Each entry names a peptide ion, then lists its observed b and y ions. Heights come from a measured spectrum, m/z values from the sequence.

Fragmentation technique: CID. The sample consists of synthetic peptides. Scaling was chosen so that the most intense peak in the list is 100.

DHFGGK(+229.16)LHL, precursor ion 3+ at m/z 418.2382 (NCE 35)
132.102 3 y1
253.093 80 b2
269.161 17 y2
370.255 9 y4++
382.245 44 y3
398.766 29 y5++
400.162 27 b3
427.276 59 y6++
436.235 14 b6++
457.183 3 b4
492.777 100 b7++
500.811 98 y7++
514.204 3 b5
561.306 41 b8++
569.340 2 y8++

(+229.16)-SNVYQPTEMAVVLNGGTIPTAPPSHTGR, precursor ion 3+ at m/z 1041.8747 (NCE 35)
376.196 4 y7++
431.245 1 b2
530.314 8 b3
557.279 2 y5
617.831 1 y12++
654.332 3 y6
693.377 8 b4
731.873 4 y15++
751.385 61 y7
788.416 1 y16++
821.435 45 b5
822.422 19 y8
887.484 1 y18++
923.469 4 y9
988.523 4 y20++
1019.536 9 b7
1020.522 100 y10
1133.606 7 y11
1148.578 8 b8
1234.654 4 y12
1279.619 3 b9
1291.675 3 y13
1348.697 10 y14
1350.656 6 b10
1446.742 3 b26++
1449.724 14 b11
1462.740 6 y15
1475.253 1 b27++
1548.793 11 b12
1575.824 6 y16
1661.877 4 b13
1674.892 1 y17
1775.920 1 b14
1991.010 2 b17

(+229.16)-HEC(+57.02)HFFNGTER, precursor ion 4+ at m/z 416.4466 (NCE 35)
175.119 12 y1
184.118 8 b1++
248.639 29 b2++
304.162 33 y2
314.148 8 b5+++
328.655 8 b3++
363.171 54 b6+++
367.229 17 b1
389.838 4 y9+++
397.184 42 b4++
401.185 100 b7+++
405.209 25 y3
432.852 17 y10+++
453.875 4 b9+++
462.231 29 y4
470.718 58 b5++
496.272 8 b2
496.889 4 b10+++
544.253 29 b6++
576.274 33 y5
584.254 8 y9++
601.274 17 b7++
629.785 12 b8++

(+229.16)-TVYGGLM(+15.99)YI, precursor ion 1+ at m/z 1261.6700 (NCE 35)
430.286 35 b2
442.201 2 y3
593.350 59 b3
650.371 31 b4
669.328 6 y6
707.393 45 b5
820.477 100 b6
832.391 6 y7
931.459 4 y8
967.512 51 b7
1130.575 27 b8

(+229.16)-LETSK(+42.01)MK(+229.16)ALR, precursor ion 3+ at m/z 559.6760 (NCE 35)
175.119 17 y1
288.203 3 y2
343.254 11 b1
358.753 4 y4++
359.240 8 y3
415.745 3 b5++
424.273 8 y5++
472.297 23 b2
481.265 5 b6++
509.326 21 y6++
552.842 34 y7++
573.345 19 b3
603.366 53 y8++
659.894 59 b7++
660.377 43 b4
667.887 40 y9++
695.412 100 b8++
716.498 8 y4
751.954 84 b9++
830.482 13 b5
847.539 4 y5
961.523 12 b6
1017.644 1 y6
1104.676 2 y7

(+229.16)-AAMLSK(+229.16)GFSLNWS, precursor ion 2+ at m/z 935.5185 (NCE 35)
301.207 5 b1
372.244 6 b2
503.285 8 b3
530.833 6 b6++
559.344 5 b7++
584.322 3 y8++
616.369 7 b4
627.838 1 y9++
632.878 15 b8++
676.394 27 b9++
684.380 2 y10++
703.401 5 b5
732.936 23 b10++
749.900 8 y11++
753.357 9 y6
785.418 2 y12++
789.958 100 b11++
810.378 4 y7
882.997 34 b12++
1060.659 7 b6
1117.680 3 b7
1167.636 6 y8
1254.668 7 y9
1264.749 4 b8
1351.781 2 b9
1367.752 4 y10
1464.865 2 b10
1498.793 4 y11
1569.830 3 y12

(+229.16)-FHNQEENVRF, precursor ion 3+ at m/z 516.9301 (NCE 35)
166.086 4 y1
257.652 12 b2++
314.674 53 b3++
322.187 15 y2
377.239 29 b1
378.703 88 b4++
397.196 1 y6++
421.256 14 y3
443.224 100 b5++
461.225 15 y7++
514.298 1 b2
535.299 26 y4
564.767 15 b7++
586.776 3 y9++
614.301 9 b8++
628.340 23 b3
664.341 59 y5
692.352 12 b9++
756.399 2 b4
793.384 59 y6
921.442 9 y7
1035.485 2 y8

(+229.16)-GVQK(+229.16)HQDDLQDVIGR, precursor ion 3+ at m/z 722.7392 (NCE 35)
232.140 3 y2
287.192 3 b1
344.193 3 y6++
345.224 25 y3
386.260 5 b2
400.735 3 y7++
436.292 3 b4++
444.293 51 y4
504.821 36 b5++
514.319 3 b3
515.762 3 y9++
559.320 13 y5
568.851 27 b6++
579.791 5 y10++
626.364 84 b7++
648.321 6 y11++
683.878 78 b8++
687.378 14 y6
740.420 10 b9++
800.462 32 y7
804.449 17 b10++
826.950 8 y12++
861.962 100 b11++
871.577 2 b4
890.979 6 y13++
911.497 63 b12++
915.489 30 y8
940.513 5 y14++
968.039 24 b13++
996.549 49 b14++
1008.635 5 b5
1030.516 17 y9
1158.575 8 y10
1295.634 3 y11

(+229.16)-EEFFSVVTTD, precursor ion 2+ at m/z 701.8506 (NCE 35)
235.092 17 y2
336.140 38 y3
435.209 29 y4
534.277 67 y5
621.309 17 y6
635.324 12 b3
768.377 4 y7
782.392 17 b4
869.424 12 b5
968.493 71 b6
1067.561 100 b7
1168.609 25 b8